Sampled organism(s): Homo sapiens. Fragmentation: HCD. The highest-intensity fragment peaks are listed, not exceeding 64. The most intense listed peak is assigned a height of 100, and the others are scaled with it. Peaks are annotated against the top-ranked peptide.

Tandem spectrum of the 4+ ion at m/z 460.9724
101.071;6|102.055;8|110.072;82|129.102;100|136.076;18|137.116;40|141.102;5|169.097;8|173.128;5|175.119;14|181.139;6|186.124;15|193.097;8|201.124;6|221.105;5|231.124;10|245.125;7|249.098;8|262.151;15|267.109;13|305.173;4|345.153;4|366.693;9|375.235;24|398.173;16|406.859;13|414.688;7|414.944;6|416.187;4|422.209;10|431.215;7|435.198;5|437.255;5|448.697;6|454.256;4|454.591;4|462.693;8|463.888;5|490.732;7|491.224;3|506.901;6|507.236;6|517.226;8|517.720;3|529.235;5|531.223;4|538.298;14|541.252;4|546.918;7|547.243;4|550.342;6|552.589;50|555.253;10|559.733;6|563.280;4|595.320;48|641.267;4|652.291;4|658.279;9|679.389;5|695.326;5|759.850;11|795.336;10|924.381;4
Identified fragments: [(175.119, "y1"), (262.151, "y2"), (375.235, "y3"), (538.298, "y4"), (595.320, "y5"), (366.693, "y6^2"), (431.215, "y7^2"), (695.326, "y11^2"), (463.888, "y11^3"), (759.850, "y12^2"), (506.901, "y12^3"), (552.589, "y13^3"), (186.124, "b2"), (490.732, "b8^2"), (555.253, "b9^2"), (416.187, "b10^3"), (652.291, "b11^2"), (435.198, "b11^3"), (245.125, "y2-NH3"), (422.209, "y7-H2O^2"), (169.097, "b2-NH3"), (305.173, "b3-H2O"), (173.128, "int IS-CO"), (201.124, "int IS"), (249.098, "int HE-H2O"), (267.109, "int HE"), (529.235, "int ERQD"), (101.071, "imm(Q)"), (102.055, "imm(E)"), (110.072, "imm(H)"), (136.076, "imm(Y)"), (507.236, "y12^3 isotope")]
Peptide: GKHEERQDEHGYISR 99%
Modified residues: none
Theoretical neutral mass: 1839.8612 Da
Precursor mass error: -0.4 ppm
Intensity explained: 57%
Cleavages seen: 10 of 14
Protein's organism: Homo sapiens
Stretches of unproven order: G1-K2, E5-D8